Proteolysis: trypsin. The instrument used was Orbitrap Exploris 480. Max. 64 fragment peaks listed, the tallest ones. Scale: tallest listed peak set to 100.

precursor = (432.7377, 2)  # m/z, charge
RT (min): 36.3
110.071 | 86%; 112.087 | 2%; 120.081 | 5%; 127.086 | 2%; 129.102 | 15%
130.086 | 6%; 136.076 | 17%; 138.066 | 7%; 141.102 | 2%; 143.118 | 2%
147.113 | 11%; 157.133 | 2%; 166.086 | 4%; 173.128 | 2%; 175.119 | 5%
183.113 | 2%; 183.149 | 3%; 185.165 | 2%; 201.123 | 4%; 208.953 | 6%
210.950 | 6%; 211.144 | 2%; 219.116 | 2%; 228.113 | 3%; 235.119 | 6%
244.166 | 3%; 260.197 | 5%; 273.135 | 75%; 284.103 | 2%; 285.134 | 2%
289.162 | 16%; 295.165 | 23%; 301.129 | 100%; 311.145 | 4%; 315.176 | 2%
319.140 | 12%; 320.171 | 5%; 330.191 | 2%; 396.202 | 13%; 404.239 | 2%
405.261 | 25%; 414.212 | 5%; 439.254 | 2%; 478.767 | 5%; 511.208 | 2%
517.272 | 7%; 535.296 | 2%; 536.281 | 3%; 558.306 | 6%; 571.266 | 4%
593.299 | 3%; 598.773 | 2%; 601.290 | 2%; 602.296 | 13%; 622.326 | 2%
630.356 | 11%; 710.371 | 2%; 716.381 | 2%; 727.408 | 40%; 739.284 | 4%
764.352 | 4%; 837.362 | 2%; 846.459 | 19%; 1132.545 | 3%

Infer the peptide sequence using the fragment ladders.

Precursor m/z 432.7377, charge 2+, neutral mass 863.461 Da.

y series, read from the C-terminus, beginning at water plus a proton (19.018):
y1 175.119: +156.101 = R
y2 289.162: +114.043 = N
y4 517.272: +228.110 = a mass that would fit D + L/I, or E + V, or M + P
y5 630.356: +113.084 = L/I
y6 727.408: +97.052 = P
From the final y ion to the whole peptide (MH+): 137.06 = H

These steps get as far as HPL(228.110 Da)NR, leaving the gaps open. Each L may be isoleucine.

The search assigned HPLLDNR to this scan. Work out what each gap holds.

228.110 = LD (calculated 228.111)
The peptide's calculated mass is 863.461 Da.

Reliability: 99%
Peak labels: 110.071 -> imm. H; 112.087 -> imm. R-17; 175.119 -> y1; 235.119 -> b2; 289.162 -> y2; 330.191 -> b3-18; 439.254 -> PLLD internal; 517.272 -> y4; 558.306 -> b5-18; 630.356 -> y5; 727.408 -> y6